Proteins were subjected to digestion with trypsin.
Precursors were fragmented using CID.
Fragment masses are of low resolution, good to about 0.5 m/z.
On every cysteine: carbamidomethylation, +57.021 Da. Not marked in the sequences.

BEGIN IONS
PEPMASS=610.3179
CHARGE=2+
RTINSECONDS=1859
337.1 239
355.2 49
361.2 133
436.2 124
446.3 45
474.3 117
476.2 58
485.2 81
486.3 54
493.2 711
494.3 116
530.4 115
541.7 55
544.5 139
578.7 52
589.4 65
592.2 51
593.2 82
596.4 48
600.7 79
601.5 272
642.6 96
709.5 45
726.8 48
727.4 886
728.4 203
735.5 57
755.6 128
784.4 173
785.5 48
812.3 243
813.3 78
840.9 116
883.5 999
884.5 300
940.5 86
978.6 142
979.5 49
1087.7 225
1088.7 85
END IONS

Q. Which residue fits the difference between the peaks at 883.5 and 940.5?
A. The interval measures 57.0 and matches glycine (G), residue mass 57.0.

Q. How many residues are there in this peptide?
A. Length: 11 residues.

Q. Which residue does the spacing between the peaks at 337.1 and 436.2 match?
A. Peak-to-peak difference 99.1; matches valine (V), residue mass 99.1.

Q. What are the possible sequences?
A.
* LKNEEIGVGFN (0.99)

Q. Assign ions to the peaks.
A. 337.1: y3 | 436.2: y4 | 476.2: y5-NH3 | 485.2: b4 | 493.2: y5 | 494.3: y5 iso1 | 544.5: b10^2+ | 589.4: y6-NH3 | 596.4: b5-H2O | 601.5: p-H2O^2+ | 709.5: b6-H2O | 727.4: b6 | 728.4: b6 iso1 | 735.5: y7 | 784.4: b7 | 785.5: b7 iso1 | 883.5: b8 | 884.5: b8 iso1 | 940.5: b9 | 978.6: y9 | 979.5: y9 iso1 | 1087.7: b10 | 1088.7: b10 iso1

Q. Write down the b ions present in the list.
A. b4, b6, b7, b8, b9 and b10.